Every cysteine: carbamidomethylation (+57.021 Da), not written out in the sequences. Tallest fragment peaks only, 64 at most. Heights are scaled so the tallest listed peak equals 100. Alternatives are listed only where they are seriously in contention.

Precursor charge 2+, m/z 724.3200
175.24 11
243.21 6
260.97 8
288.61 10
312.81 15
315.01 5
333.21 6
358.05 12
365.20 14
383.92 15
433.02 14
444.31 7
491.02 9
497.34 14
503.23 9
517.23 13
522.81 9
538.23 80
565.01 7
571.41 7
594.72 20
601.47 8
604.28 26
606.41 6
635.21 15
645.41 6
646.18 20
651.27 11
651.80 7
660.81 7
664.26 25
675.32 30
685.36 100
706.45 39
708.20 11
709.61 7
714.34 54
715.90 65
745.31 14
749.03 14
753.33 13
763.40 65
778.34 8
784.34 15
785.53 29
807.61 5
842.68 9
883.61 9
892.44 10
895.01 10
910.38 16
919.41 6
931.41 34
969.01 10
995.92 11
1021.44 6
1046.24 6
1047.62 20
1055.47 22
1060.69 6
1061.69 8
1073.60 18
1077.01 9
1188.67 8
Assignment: AGSDADFVFYNNK, probability 99%
Error: -11.1 ppm
Explained intensity: 39%
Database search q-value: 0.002
From protein: TerD domain-containing protein (dnm_090450, A0A975GTG2)
Location: 55-67
Protein's organism: Desulfonema magnum
Neutral mass: 1446.625 Da
Order not fixed by the main ion series: A1-D6, N11-K13
Fragment assignments: {"685.36": "y5+", "538.23": "y4+", "763.40": "b8+", "931.41": "y7+", "664.26": "b7+", "1055.47": "b10-H2O+", "646.18": "b7-H2O+", "1073.60": "b10+", "910.38": "b9+", "784.34": "y6+", "745.31": "b8-H2O+", "517.23": "b6+", "892.44": "b9-H2O+", "243.21": "y2-H2O+"}

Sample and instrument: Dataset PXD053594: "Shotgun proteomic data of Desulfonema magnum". The sample was prepared from Desulfonema magnum str. Montpellier. Recorded for this sample: material: cells; medium: succinate; extract: whole-cell lysate, in-solution tryptic digest (shotgun). The digestion used trypsin. The instrument in this experiment was Bruker Daltonics amaZon series. The fragment scans are low resolution (about ±0.5 m/z).